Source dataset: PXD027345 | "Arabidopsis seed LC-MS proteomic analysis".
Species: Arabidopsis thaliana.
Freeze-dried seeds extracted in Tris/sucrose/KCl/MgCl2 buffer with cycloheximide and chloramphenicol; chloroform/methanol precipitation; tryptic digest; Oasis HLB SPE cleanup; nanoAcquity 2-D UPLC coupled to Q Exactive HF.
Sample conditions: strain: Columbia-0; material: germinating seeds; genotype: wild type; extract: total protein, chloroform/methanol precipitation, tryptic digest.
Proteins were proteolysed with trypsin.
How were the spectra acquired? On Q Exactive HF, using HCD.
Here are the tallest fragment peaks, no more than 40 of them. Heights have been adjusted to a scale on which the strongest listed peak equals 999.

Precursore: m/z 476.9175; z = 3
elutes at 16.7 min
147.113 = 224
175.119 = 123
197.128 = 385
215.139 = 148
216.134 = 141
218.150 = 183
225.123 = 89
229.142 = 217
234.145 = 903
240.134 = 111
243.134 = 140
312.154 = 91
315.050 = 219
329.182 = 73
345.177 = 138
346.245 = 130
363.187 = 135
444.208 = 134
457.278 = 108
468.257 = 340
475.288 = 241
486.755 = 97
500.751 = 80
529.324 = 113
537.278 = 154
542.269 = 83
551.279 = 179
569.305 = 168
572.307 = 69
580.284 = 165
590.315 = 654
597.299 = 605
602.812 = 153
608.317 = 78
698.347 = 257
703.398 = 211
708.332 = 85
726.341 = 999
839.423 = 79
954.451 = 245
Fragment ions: 147.113: y1, 197.128: a2, 215.139: internal EL-CO, 218.150: y2, 225.123: b2, 229.142: y4-H2O(2+), 243.134: internal EL, 312.154: b3, 329.182: internal EKA, 346.245: y3, 444.208: internal DEKA, 457.278: y4-H2O, 468.257: b4, 475.288: y4, 569.305: a5, 572.307: y5-H2O, 590.315: y5, 597.299: b5, 602.812: y10(2+), 698.347: a6, 703.398: y6, 708.332: b6-H2O, 726.341: b6, 839.423: b7, 954.451: b8
Candidate: [Gln->pyro-Glu]-QLSREELDEKAK, probability 99%
Modifications: cyclisation to pyroglutamate on the N-terminus | Elemental formula: C60H101N17O23 | Intensity explained: 69% | Observed mass: 1427.731 Da | Residues the ladder does not order: Q1-L2